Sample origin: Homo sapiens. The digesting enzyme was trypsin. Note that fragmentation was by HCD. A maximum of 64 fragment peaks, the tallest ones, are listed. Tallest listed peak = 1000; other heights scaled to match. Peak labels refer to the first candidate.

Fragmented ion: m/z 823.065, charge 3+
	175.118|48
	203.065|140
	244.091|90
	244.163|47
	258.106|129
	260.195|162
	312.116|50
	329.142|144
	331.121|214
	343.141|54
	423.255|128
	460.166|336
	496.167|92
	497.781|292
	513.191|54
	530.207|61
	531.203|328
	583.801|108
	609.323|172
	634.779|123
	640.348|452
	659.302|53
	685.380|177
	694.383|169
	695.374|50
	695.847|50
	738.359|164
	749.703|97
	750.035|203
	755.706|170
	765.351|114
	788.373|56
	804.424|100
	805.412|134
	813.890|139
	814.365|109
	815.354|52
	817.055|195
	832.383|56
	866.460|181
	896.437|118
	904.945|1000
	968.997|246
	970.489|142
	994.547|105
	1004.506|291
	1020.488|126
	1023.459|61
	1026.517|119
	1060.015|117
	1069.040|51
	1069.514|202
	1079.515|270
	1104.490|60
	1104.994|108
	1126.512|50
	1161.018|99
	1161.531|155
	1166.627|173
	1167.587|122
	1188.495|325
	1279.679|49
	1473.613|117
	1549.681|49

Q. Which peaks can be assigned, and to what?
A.
y2	260.20
y3	423.26
y5	609.32
y6	738.36
y7	866.46
y8	994.55
y8²⁺	497.78
y10	1166.63
y10²⁺	583.80
y11	1279.68
y11²⁺	640.35
y16²⁺	904.95
y17²⁺	969.00
y18²⁺	1004.51
y19²⁺	1069.04
y20³⁺	755.71
b2	203.07
b3	331.12
b4	460.17
b5	531.20
b6	659.30
b11	1188.50
b14	1473.61
b20²⁺	1104.49
b21²⁺	1161.02
y16-NH3²⁺	896.44
y19-H2O²⁺	1060.02
b5-H2O	513.19
parent-H2O³⁺	817.06
int DQ	244.09
int QE	258.11
int QEA	329.14
int PSTED	530.21
b20²⁺ isotope	1104.99

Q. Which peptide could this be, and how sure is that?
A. {"SDQEAKPSTEDLGDKKEGEYIK": "99%"}